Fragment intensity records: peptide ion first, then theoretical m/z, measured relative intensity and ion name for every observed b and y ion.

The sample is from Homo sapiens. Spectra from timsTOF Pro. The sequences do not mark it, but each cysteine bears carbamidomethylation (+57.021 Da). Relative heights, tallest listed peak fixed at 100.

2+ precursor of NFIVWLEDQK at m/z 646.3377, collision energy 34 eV
262.12 64 b2
275.17 61 y2
375.20 100 b3
390.20 65 y3
474.27 16 b4
519.24 52 y4
632.33 54 y5
660.35 6 b5
773.43 18 b6
818.40 94 y6
902.48 27 b7
917.47 53 y7
1030.56 45 y8
1177.63 5 y9

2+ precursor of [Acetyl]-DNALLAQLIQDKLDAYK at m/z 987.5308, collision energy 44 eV
272.09 70 b2
310.18 23 y2
343.12 66 b3
381.21 50 y3
456.21 100 b4
496.24 47 y4
569.29 64 b5
609.32 60 y5
640.33 23 b6
737.42 59 y6
768.39 50 b7
852.45 25 y7
881.47 49 b8
980.50 33 y8
994.56 43 b9
1093.59 23 y9
1206.67 24 y10
1405.77 61 y12

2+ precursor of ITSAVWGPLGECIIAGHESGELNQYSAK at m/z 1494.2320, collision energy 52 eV
596.30 36 y5
658.36 82 b6
710.35 33 y6
715.38 75 b7
823.43 82 y7
925.51 100 b9
1111.58 41 b11
1497.78 40 b14

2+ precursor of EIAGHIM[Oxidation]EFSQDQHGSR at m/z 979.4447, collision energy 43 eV
319.17 39 y3
456.23 97 y4
508.25 67 b5
584.29 76 y5
621.34 84 b6
699.32 16 y6
768.37 39 b7
897.41 100 b8
914.41 70 y8
1044.48 33 b9
1061.48 40 y9
1131.51 16 b10
1190.52 71 y10
1337.55 66 y11
1374.60 37 b12

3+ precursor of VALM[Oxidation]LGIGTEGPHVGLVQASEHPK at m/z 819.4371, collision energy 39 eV
244.17 94 y2
284.20 10 b3
381.22 58 y3
431.23 50 b4
544.32 11 b5
597.30 35 y5
601.34 65 b6
668.34 45 y6
796.39 77 y7
843.43 100 y16++
871.94 44 y17++
895.46 57 y8
957.00 65 y19++
1013.54 71 y20++
1065.57 11 y10
1087.06 21 y21++
1143.60 58 y22++
1391.74 59 b14

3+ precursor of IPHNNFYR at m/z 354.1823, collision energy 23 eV
338.18 45 y2
425.70 57 y6++
474.23 94 y7++
485.25 100 y3
599.29 41 y4
713.34 90 y5
850.40 41 y6

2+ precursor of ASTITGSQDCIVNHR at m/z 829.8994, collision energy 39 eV
260.12 18 b3
373.21 100 b4
474.26 87 b5
798.40 93 y6
1041.49 77 y8
1185.54 51 y10
1286.59 84 y11

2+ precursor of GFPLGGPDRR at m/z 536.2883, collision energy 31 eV
302.15 19 b3
331.22 44 y2
415.23 23 b4
472.26 28 b5
529.28 28 b6
543.30 13 y4
600.32 61 y5
657.34 100 y6
741.36 22 b8
770.43 20 y7
867.48 6 y8
897.46 50 b9

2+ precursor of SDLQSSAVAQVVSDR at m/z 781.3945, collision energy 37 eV
377.18 82 y3
476.25 28 y4
575.31 62 y5
618.27 42 b6
703.37 59 y6
774.41 100 y7
788.38 49 b8
873.48 12 y8
1118.58 83 y11